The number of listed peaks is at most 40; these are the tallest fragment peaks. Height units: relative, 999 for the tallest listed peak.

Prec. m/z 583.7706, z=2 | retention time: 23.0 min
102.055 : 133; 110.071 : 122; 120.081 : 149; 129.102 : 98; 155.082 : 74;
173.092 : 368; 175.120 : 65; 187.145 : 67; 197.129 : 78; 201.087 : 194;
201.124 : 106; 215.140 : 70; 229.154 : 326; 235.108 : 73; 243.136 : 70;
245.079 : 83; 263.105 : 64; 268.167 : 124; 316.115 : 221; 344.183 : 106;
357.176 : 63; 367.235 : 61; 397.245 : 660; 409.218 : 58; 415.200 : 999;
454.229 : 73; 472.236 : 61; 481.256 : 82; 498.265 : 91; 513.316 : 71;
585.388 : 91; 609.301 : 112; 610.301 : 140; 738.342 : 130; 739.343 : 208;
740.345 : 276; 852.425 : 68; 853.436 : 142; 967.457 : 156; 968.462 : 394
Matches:
1. AEDLEEAFSR - 99%
PTMs: none
Bond coverage: 6 of 9
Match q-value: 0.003
Order not shown by the fragments: A1-E2, E6-A7, F8-S9
Assignments: imm(E) at 102.055, imm(F) at 120.081, a2 at 173.092, y1 at 175.120, b2 at 201.087, b3 at 316.115, y3 at 409.218, y5 at 609.301, y6 at 738.342

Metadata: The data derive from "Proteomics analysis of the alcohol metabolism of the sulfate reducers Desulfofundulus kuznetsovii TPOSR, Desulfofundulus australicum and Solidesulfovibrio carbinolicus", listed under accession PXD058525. Enzymatic digestion was performed using trypsin. These are HCD spectra acquired on Orbitrap Exploris 480.